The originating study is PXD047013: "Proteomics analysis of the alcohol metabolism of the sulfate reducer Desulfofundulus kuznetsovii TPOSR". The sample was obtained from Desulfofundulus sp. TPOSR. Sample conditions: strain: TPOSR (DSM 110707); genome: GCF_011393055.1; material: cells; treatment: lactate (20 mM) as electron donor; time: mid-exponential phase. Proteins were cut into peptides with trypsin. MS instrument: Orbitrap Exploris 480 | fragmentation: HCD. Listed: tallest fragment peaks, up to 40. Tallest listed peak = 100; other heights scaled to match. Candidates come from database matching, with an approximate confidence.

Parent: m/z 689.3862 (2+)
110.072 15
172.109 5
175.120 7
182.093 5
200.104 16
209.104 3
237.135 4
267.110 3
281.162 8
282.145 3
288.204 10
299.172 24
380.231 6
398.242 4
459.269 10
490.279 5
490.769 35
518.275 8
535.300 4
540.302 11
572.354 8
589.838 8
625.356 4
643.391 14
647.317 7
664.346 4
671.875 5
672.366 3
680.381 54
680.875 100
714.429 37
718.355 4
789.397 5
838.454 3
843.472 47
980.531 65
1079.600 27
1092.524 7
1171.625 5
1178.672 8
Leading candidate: QAVVHEAALGQVR
Reliability: confident
Mods: none | Calculated monoisotopic mass: 1376.7524 Da | Precursor error: +3.9 ppm | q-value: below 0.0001 | Precursor neutral mass: 1376.758 Da | Order taken from the database: G10-V12
Peak assignments:
* 110.072 = imm H
* 172.109 = a2
* 175.120 = y1
* 182.093 = b2-H2O
* 200.104 = b2
* 237.135 = internal-VH
* 267.110 = internal-HE
* 281.162 = b3-H2O
* 282.145 = b3-NH3
* 299.172 = b3
* 380.231 = b4-H2O
* 398.242 = b4
* 459.269 = y4
* 490.769 = y9 2+
* 518.275 = b5-NH3
* 535.300 = b5
* 540.302 = y10 2+
* 572.354 = y5
* 589.838 = y11 2+
* 625.356 = y12 2+
* 643.391 = y6
* 647.317 = b6-NH3
* 664.346 = b6
* 680.381 = precursor-H2O 2+
* 680.875 = precursor-NH3 2+
* 714.429 = y7
* 718.355 = b7-NH3
* 789.397 = b8-NH3
* 843.472 = y8
* 980.531 = y9
* 1079.600 = y10
* 1178.672 = y11